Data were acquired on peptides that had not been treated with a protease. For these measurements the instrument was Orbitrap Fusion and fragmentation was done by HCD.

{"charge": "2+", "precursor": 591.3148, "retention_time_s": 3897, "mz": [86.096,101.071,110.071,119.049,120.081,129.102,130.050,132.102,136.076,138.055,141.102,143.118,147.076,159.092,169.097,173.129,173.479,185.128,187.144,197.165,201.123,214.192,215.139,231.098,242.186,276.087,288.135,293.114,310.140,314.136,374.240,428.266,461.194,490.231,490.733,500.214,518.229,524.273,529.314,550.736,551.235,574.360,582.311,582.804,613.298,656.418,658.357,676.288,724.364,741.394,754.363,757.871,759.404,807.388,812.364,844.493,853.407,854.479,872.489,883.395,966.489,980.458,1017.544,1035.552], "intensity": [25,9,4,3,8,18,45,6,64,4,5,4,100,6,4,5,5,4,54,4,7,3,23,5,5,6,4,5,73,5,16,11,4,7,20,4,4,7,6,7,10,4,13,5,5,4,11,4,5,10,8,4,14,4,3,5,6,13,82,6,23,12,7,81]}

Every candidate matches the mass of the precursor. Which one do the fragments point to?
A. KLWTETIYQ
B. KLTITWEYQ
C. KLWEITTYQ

A, peptide KLWTETIYQ. Looking at matched b and y ions, we get 11 for A, 5 for B and 7 for C.

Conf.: 0.99
Fragment ions: 86.096: Imm-L/I | 101.071: Imm-Q | 130.050: y1-NH3 | 136.076: Imm-Y | 147.076: y1 | 159.092: Imm-W | 187.144: int(TI-CO) | 214.192: a2 | 215.139: int(TI) | 231.098: int(TE) | 242.186: b2 | 288.135: int(WT) | 293.114: y2-NH3 | 310.140: y2 | 428.266: b3 | 524.273: y4 | 529.314: b4 | 582.311: prec-H2O++ | 582.804: prec-NH3++ | 658.357: b5 | 741.394: b6-H2O | 754.363: y6 | 759.404: b6 | 844.493: a7 | 854.479: b7-H2O | 872.489: b7 | 1017.544: b8-H2O | 1035.552: b8